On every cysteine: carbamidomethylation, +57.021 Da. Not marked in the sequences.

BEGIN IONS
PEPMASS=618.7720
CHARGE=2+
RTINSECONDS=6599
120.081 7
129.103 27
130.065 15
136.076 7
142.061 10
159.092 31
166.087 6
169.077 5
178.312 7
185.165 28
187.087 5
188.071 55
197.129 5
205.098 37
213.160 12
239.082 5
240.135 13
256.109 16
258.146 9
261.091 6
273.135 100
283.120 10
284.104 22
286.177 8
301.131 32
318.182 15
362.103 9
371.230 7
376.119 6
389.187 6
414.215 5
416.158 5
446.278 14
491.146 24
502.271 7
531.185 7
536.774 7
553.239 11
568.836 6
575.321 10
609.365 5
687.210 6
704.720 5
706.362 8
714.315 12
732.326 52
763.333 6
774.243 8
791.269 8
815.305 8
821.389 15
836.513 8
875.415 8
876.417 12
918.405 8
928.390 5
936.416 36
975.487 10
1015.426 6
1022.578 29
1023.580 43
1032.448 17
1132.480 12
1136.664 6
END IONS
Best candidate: NWDDMEKIW (confident)
Mods: none
Theoretical neutral mass: 1235.5281 Da
Matched intensity: 52%
Peak annotations: 159.092 [W immonium] | 187.087 [y1-18] | 205.098 [y1] | 240.135 [int EK-18] | 258.146 [int EK] | 261.091 [int ME] | 273.135 [a2] | 283.120 [b2-18] | 284.104 [b2-17] | 301.131 [b2] | 318.182 [y2] | 362.103 [int DDM] | 371.230 [int EKI] | 376.119 [int DME] | 389.187 [int MEK] | 416.158 [b3] | 446.278 [y3] | 491.146 [int DDME] | 502.271 [int MEKI] | 531.185 [b4] | 553.239 [y8-17^2] | 575.321 [y4] | 706.362 [y5] | 774.243 [b6-17] | 791.269 [b6] | 821.389 [y6] | 918.405 [y7-18] | 936.416 [y7] | 1015.426 [b8-17] | 1032.448 [b8]

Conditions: The sample was prepared from Homo sapiens. Sample conditions: method: Orbitrap Fusion Lumos, chymotrypsin digest, EThcD. The proteins were cleaved with chymotrypsin. These are HCD spectra.